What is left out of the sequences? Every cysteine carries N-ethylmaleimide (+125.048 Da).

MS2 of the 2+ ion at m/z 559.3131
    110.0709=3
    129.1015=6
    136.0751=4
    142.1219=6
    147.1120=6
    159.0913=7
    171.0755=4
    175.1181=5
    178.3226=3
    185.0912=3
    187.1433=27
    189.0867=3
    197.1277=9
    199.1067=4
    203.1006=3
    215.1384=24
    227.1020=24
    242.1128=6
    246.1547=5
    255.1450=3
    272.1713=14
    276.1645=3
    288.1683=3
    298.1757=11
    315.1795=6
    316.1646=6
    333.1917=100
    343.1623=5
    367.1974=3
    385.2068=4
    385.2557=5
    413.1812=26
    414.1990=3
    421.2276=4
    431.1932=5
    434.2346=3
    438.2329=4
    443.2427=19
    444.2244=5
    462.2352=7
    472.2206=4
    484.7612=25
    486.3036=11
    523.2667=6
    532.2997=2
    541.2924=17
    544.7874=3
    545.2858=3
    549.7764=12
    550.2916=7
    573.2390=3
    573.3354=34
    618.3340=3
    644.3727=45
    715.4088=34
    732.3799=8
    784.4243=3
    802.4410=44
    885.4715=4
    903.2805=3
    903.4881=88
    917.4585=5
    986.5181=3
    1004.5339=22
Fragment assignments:
y(1) +R 175.1181
y(2) +P 272.1713
y(3) +L 385.2557
y(4) +T 486.3036
y(5) +S 573.3354
y(6) +A 644.3727
y(7) +A 715.4088
y(8) +S 802.4410
y(9) +T 903.4881
y(10) +T 1004.5339
b(2) +IT 215.1384
y(2)-NH3 255.1450
y(8)-H2O 784.4243
y(9)-H2O 885.4715
y(9)-H2O++ 443.2427
y(10)-H2O 986.5181
b(2)-H2O 197.1277
b(3)-H2O 298.1757
b(4)-H2O 385.2068
a(2) 187.1433
internal-TS-H2O 171.0755
internal-TT-H2O 185.0912
internal-TS 189.0867
internal-TT 203.1006
Possible identities:
1. ITTSAASTLPR (confidence 99%)
Mods: none
Matched intensity: 54%
Bond coverage: 10 of 10
Order not fixed by the main ion series: none

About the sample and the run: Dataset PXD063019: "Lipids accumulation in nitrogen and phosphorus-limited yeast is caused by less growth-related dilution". Organisms in this study: Yarrowia lipolytica and Rhodotorula toruloides. Proteolysis: trypsin. The spectra were recorded with HCD fragmentation.